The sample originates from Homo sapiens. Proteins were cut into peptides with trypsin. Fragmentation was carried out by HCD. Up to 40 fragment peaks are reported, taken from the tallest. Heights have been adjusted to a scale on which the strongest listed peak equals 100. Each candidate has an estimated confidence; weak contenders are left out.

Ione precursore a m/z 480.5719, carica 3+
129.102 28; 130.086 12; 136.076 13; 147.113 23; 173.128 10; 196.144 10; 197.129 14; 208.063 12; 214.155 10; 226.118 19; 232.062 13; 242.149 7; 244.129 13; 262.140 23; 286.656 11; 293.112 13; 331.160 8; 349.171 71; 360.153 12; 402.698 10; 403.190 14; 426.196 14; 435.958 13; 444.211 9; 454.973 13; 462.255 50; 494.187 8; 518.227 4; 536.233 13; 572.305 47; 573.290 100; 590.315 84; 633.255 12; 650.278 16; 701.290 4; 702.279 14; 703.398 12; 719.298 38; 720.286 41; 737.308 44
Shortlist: {"DKYENSIQISDK": "99%"}
Molecular formula: C61H98N16O24
Error: -0.1 ppm
Explained intensity: 84%
From protein: Protein Wnt-16 (WNT16, Q9UBV4)
Residues: 251-262
Organism: Homo sapiens
Order not fixed by the main ion series: D1-K2, Y3-E4
Peak labels: 573.29 (y5-NH3), 590.32 (y5), 349.17 (y3), 462.26 (y4), 572.31 (y5-H2O), 737.31 (b6), 720.29 (b6-NH3), 719.30 (b6-H2O), 129.10 (y1-H2O), 262.14 (y2), 147.11 (y1), 226.12 (b2-H2O), 650.28 (b5), 244.13 (b2), 136.08 (imm(Y)), 536.23 (b4), 293.11 (int YE), 633.26 (b5-NH3), 130.09 (y1-NH3), 703.40 (y6), 360.15 (b6-H2O^2), 286.66 (y5-H2O^2), 214.16 (int IQ-CO), 444.21 (int ENSI), 331.16 (y3-H2O), 494.19 (int YENS), 242.15 (int IQ), 518.23 (b4-H2O)